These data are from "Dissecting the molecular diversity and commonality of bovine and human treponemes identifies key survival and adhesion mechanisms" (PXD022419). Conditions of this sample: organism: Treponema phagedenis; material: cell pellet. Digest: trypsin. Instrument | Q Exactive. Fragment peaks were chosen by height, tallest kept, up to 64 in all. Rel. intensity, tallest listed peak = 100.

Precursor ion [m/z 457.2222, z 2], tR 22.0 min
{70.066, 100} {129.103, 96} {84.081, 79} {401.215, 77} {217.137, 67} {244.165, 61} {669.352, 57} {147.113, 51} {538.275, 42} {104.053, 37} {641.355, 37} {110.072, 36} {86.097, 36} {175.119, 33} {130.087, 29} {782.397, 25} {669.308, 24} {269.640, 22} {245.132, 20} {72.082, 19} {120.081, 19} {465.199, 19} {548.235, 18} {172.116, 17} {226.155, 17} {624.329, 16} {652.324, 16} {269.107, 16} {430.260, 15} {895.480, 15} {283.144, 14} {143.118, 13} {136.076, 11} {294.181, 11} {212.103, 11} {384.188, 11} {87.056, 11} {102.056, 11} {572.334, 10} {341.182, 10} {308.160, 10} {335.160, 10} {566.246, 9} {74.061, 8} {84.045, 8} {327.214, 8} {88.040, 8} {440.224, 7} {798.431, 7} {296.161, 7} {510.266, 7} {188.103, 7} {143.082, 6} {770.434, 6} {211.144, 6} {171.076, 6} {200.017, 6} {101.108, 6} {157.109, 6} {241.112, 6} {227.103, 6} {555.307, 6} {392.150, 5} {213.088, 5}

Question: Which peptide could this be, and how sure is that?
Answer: MLMHPER (0.99)

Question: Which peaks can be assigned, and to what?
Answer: 70.066 = immonium P | 401.215 = y3 | 217.137 = a2 | 538.275 = y4 | 104.053 = immonium M | 110.072 = immonium H | 86.097 = immonium L/I | 175.119 = y1 | 782.397 = y6 | 669.308 = y5 | 269.640 = y4++ | 245.132 = b2 | 384.188 = y3-NH3 | 102.056 = immonium E | 335.160 = y5++ | 84.045 = immonium E-H2O | 157.109 = y1-H2O

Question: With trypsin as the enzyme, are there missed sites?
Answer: None were missed.